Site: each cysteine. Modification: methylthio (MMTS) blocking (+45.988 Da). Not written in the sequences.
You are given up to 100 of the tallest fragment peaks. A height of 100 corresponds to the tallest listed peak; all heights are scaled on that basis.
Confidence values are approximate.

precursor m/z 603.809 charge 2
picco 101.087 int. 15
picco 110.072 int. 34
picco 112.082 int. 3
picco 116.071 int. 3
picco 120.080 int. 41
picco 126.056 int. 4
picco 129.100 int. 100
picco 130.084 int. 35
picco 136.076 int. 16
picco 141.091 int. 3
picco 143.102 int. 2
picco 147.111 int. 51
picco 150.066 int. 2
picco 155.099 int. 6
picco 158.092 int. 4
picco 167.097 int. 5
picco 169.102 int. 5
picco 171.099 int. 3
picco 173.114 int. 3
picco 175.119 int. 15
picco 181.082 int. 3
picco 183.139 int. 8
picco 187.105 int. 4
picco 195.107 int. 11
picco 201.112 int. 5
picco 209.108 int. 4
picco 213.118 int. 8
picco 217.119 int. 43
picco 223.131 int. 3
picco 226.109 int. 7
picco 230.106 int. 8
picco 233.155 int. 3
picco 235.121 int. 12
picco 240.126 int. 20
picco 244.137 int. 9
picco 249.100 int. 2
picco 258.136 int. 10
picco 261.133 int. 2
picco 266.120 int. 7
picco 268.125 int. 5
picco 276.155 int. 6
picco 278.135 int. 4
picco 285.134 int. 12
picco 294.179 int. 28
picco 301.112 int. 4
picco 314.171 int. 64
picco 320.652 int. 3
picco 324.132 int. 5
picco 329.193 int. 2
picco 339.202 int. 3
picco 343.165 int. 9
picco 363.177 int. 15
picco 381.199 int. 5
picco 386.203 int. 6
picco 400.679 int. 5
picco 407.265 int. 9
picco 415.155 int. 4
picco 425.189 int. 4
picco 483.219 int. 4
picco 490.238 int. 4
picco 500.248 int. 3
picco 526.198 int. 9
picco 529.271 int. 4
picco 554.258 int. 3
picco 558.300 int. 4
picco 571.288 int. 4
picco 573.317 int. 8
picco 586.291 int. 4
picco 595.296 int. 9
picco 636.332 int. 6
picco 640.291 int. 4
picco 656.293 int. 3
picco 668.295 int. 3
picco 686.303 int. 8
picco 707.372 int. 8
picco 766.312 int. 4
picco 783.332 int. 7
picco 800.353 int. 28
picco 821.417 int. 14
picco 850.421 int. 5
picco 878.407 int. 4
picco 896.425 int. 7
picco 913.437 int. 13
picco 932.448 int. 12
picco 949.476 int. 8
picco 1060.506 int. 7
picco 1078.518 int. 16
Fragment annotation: 147.111 [y1] | 294.179 [y2] | 407.265 [y3] | 636.332 [y5] | 707.372 [y6] | 821.417 [y7] | 949.476 [y8] | 1078.518 [y9] | 386.203 [b3] | 500.248 [b4] | 571.288 [b5] | 343.165 [b6^2] | 800.353 [b7] | 400.679 [b7^2] | 913.437 [b8] | 1060.506 [b9] | 130.084 [y1-NH3] | 932.448 [y8-NH3] | 483.219 [b4-NH3] | 554.258 [b5-NH3] | 668.295 [b6-NH3] | 783.332 [b7-NH3] | 595.296 [prec-NH3^2] | 301.112 [internal AND] | 415.155 [internal NAND] | 120.080 [immonium F]
Putative peptide: KEQNANDLFK
Confidence: 0.99
Elemental formula: C52H83N15O18 | Monoisotopic mass: 1205.6041 Da | Share of listed intensity explained: 37% | Precursor neutral mass: 1205.603 Da

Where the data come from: Organism(s): Campylobacter jejuni subsp. jejuni 81116. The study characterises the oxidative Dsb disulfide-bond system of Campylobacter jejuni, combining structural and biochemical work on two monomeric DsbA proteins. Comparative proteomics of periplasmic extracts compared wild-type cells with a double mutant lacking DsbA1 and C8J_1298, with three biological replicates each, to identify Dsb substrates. Experimental condition: strain: 81116; genome: CP000814; material: cells; extract: periplasmic proteins (osmotic shock, TCA precipitation); medium: BHI with 5% fetal bovine serum; time: 16-18 h; setting: microaerobic, 37 °C. Peptides were produced with trypsin as the protease. Mass spectrometer: Q Exactive.